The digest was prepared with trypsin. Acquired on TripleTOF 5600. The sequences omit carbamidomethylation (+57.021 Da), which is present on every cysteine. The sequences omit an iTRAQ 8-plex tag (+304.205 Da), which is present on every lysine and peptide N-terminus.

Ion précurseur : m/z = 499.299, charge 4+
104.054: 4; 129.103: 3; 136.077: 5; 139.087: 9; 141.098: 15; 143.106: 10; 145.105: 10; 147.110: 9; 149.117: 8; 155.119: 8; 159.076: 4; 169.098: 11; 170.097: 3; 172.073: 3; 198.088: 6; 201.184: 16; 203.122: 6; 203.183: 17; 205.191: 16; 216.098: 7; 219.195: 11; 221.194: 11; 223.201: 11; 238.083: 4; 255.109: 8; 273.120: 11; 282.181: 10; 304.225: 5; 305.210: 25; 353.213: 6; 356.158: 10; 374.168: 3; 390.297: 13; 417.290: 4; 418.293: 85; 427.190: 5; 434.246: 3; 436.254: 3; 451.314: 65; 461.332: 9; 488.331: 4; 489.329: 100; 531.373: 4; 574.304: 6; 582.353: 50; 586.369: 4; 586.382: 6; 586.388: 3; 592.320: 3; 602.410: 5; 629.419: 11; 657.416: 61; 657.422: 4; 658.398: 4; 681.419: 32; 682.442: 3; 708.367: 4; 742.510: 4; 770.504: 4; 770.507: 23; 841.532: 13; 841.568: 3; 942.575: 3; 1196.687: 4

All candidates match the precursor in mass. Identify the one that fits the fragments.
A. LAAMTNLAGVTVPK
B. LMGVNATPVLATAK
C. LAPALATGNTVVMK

Choice C, LAPALATGNTVVMK.

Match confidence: 99%
Labelled peaks: 489.33 = b2, 418.29 = b1, 451.31 = y1, 582.35 = y2, 681.42 = y3, 305.21 = intact tag, 770.51 = b5, 390.30 = a1, 841.53 = b6, 629.42 = a4, 461.33 = a2, 353.21 = APAL internal, 1196.69 = b10-H2O, 104.05 = imm M, 159.08 = TG internal, 657.42 = b4, 742.51 = a5, 942.58 = b7, 586.39 = b3